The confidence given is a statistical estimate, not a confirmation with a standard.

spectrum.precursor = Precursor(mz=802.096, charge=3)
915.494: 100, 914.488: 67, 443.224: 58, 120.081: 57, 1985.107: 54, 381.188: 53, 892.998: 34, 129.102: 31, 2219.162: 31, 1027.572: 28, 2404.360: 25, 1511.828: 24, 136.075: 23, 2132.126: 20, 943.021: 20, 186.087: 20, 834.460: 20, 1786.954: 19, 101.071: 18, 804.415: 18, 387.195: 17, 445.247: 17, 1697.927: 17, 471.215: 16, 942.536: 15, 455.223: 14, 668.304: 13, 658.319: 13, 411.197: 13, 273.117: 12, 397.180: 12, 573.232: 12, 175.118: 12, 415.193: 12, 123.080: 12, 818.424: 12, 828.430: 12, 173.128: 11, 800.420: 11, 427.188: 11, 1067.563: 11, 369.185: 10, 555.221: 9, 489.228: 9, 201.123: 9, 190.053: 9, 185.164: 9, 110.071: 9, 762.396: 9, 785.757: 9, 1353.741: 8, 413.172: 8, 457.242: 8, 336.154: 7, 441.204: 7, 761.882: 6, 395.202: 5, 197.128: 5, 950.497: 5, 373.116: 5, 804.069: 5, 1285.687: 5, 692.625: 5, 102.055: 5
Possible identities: {"ANSFTVSSVSAPSWLHRFIIGK": 0.90}
PTMs: none | Elemental formula: C111H170N30O30 | Calculated mass: 2403.2699 Da | Matched intensity: 29% | Backbone bonds with an ion: 7 of 21 | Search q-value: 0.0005 | Precursor neutral mass: 2403.266 Da
Peak assignments: {"110.071": "immonium H", "120.081": "immonium F", "129.102": "y_1-H2O", "186.087": "b_2", "273.117": "b_3", "336.154": "internal-SFT", "892.998": "y_16++", "942.536": "y_17++", "1511.828": "y_13", "1697.927": "y_15", "1985.107": "y_18", "2132.126": "y_19", "2219.162": "y_20"}

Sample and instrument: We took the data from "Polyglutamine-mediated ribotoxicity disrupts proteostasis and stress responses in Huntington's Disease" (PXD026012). Organisms in this study: Homo sapiens and Mus musculus. Protease for the digest: trypsin. The peak lists were processed by MaxQuant, which moves fragments of known charge to their 1+ m/z.